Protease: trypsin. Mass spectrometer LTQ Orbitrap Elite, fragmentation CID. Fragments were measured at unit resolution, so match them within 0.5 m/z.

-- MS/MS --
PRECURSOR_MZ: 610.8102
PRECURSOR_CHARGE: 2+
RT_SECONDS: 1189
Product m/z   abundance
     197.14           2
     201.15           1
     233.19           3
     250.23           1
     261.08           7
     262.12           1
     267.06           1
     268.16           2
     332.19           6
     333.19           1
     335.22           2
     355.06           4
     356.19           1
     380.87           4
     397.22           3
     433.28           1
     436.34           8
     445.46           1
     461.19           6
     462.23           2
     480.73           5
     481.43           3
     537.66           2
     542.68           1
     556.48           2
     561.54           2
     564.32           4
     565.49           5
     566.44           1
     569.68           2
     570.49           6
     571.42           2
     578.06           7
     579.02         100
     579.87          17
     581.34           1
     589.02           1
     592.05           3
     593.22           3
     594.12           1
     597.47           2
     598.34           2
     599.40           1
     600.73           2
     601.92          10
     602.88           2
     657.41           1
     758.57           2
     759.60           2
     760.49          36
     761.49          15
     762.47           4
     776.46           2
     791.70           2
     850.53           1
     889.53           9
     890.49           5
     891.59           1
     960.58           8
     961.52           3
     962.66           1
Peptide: M(ox)LAEPVKTC(cam)R (almost certain, 99%)
Elemental formula: C50H89N15O16S2 | Monoisotopic mass: 1219.6053 Da | Precursor mass error: +0.4 ppm | Matched intensity: 38% | Protein: Methylcytosine dioxygenase TET2 (TET2, Q6N021) | Precursor neutral mass: 1219.606 Da
Fragment ions: y3 at 436.34; y4 at 564.32; y6 at 760.49; y6²⁺ at 380.87; y7 at 889.53; y8 at 960.58; y8²⁺ at 480.73; b2 at 261.08; b3 at 332.19; b4 at 461.19; a2 at 233.19; p-H2O²⁺ at 601.92; b4 M+1 at 462.23; y6 M+1 at 761.49; y7 M+1 at 890.49; y8 M+1 at 961.52